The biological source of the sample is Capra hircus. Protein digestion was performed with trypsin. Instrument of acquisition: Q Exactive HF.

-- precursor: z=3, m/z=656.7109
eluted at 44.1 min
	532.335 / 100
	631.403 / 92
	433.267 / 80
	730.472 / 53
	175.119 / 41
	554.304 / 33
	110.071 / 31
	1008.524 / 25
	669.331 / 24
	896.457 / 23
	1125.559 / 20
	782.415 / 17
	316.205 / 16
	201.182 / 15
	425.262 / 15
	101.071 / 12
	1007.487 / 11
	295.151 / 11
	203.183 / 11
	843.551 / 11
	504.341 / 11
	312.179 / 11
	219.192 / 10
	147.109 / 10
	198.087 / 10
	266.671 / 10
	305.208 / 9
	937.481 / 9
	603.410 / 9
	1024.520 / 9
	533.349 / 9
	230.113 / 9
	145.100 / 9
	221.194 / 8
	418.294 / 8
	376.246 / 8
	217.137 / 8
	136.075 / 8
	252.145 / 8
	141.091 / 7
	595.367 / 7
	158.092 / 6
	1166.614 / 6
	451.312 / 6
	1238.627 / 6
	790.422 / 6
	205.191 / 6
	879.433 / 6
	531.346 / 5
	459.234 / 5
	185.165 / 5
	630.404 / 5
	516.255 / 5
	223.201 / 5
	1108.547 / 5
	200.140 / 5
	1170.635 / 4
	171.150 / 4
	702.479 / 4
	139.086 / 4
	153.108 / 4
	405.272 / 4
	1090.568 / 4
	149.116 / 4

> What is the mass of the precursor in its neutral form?
A neutral mass of 1967.111 Da follows from (m/z − 1.00728) × 3.

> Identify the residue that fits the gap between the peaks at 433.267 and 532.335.
Gap: 99.068 | Match: valine (V) | Residue mass: 99.068

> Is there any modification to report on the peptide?
Yes, this peptide carries an iTRAQ 8-plex tag on the N-terminus.

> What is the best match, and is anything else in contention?
1. (itraq8)-QVVVITQNIDELHR (prob. 0.99)

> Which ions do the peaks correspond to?
immonium Q	101.07
immonium H	110.07
y1-NH3	158.09
y1	175.12
TQ internal	230.11
y2-NH3	295.15
y2	312.18
a1	405.27
y3	425.26
b1	433.27
a2	504.34
b2	532.34
y4	554.30
a3	603.41
b3	631.40
y5	669.33
a4	702.48
b4	730.47
y6	782.42
b5	843.55
y7-NH3	879.43
y7	896.46
y8-NH3	1007.49
y8	1024.52
y9-NH3	1108.55
y9	1125.56
y10	1238.63

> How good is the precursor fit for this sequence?
Expected m/z 656.7108; deviation +0.1 ppm.

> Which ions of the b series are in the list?
b1, b2, b3, b4 and b5.

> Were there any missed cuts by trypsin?
Count: 0.

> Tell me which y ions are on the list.
y1, y2, y3, y4, y5, y6, y7, y8, y9 and y10.